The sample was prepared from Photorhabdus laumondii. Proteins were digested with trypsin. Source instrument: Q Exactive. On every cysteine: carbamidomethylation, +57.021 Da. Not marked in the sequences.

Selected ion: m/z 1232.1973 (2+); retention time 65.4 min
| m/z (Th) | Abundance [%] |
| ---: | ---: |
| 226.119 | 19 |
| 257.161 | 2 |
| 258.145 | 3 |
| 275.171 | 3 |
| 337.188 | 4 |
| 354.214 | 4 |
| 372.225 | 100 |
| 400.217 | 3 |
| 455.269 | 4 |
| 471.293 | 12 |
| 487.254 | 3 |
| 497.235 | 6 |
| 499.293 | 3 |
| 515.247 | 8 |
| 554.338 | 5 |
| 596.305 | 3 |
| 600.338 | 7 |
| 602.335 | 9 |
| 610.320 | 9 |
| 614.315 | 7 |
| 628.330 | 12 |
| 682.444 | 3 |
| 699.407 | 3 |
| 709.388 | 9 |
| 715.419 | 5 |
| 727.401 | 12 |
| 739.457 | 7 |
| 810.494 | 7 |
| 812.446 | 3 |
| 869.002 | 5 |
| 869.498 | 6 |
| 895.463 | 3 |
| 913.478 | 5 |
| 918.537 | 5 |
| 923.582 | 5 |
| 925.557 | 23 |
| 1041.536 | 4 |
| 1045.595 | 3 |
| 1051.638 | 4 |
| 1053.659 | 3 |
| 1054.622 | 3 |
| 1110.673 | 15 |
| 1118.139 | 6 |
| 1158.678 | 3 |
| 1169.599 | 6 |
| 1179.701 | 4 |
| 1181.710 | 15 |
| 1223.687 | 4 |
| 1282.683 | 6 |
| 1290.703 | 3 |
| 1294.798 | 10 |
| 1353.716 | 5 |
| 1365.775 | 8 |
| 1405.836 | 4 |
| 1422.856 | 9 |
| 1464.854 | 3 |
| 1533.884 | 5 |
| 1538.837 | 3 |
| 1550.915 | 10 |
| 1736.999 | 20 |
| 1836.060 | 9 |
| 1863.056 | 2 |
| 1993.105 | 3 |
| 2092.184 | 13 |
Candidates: {"LDAGTGIVWQQLAGKPIIMVPQK": 0.99}
PTMs: none
Formula: C113H187N29O30S
Calculated mass: 2462.3719 Da
Precursor mass error: +3.3 ppm
Explained intensity: 85%
Protein match: Virulence plasmid A protein (GPY51_13260, A0A6L9JSS2)
Protein positions: 567-589
Organism: Photorhabdus laumondii
Observed mass: 2462.380 Da
Peak annotations: 372.225 [y3+], 925.557 [y8+], 1736.999 [y15+], 226.119 [PQ internal], 1110.673 [y10+], 1181.710 [y11+], 2092.184 [b20+], 471.293 [y4+], 727.401 [b8+], 628.330 [b7+], 1550.915 [y14+], 1294.798 [y12+], 1422.856 [y13+], 1836.060 [y16+], 602.335 [y5+], 610.320 [b7-H2O+], 709.388 [b8-H2O+], 515.247 [b6+], 600.338 [a7+], 869.498 [y15++ isotope], 497.235 [b6-H2O+], 1118.139 [y21++], 1169.599 [b11+], 1282.683 [b12+], 554.338 [PIIMV internal], 1353.716 [b13+], 913.478 [b9+], 918.537 [y16++], 1533.884 [y14-NH3+], 715.419 [y6+], 869.002 [y15++], 1405.836 [y13-NH3+], 1223.687 [precursor-NH3++], 1041.536 [b10+], 354.214 [y3-H2O+], 455.269 [PIIM internal], 1053.659 [y9+], 895.463 [b9-H2O+], 275.171 [y2+], 1538.837 [b15+], 1993.105 [b19+], 699.407 [a8+], 258.145 [y2-NH3+], 487.254 [a6+], 1045.595 [y19-NH3++], 257.161 [y2-H2O+]